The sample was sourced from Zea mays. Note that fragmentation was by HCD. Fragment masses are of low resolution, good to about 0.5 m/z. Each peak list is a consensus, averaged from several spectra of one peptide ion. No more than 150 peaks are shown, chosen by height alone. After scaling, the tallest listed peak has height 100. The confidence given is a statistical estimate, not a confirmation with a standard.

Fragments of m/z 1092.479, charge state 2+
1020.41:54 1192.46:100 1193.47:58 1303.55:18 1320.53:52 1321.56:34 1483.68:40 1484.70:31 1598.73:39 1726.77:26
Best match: DQTIQDYQGDYNYYLER
Reliability: highly likely, 90%
Other candidates: none
PTMs: none
Molecular formula: C96H134N24O35
Explained intensity: 100%
Cleavages seen: 6 of 16
Residues the ladder does not order: D1-I4, G9-D10, Y11-R17
Fragment assignments: 1020.41 -> y7 | 1192.46 -> y9 | 1193.47 -> y9 isotope | 1303.55 -> y10-NH3 | 1320.53 -> y10 | 1321.56 -> y10 isotope | 1483.68 -> y11 | 1484.70 -> y11 isotope | 1598.73 -> y12 | 1726.77 -> y13